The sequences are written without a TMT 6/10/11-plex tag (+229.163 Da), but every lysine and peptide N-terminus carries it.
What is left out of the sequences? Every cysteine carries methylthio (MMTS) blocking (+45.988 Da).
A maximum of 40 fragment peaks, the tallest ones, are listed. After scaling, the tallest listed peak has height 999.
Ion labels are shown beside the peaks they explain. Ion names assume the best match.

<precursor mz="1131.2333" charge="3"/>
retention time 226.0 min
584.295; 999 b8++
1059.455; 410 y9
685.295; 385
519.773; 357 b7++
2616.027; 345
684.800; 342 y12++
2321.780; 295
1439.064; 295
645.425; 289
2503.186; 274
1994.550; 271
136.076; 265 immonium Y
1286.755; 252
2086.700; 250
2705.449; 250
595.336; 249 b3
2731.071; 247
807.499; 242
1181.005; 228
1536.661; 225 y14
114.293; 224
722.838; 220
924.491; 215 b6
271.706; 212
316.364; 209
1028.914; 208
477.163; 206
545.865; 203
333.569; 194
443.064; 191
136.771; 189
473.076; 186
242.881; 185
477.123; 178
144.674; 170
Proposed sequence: HLDTEVNEVYISLLPAPPDPEEEEEAAR
Probability: 90%
Molecular formula: C146[13C]4H232N35[15N]O53
Theoretical neutral mass: 3390.6670 Da
Error: +3.3 ppm
Bond coverage: 7 of 27
Organism: Oryctolagus cuniculus
Observed mass: 3390.678 Da

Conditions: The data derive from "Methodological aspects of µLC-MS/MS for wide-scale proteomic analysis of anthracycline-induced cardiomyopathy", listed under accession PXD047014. organism=Oryctolagus cuniculus. The sample: strain: New Zealand White; material: left ventricular myocardium; tmt channels: daunorubicin-treated and saline control, 3 animals each. Peptides were generated by digestion with trypsin. Spectra were acquired by HCD fragmentation; the instrument was Q Exactive.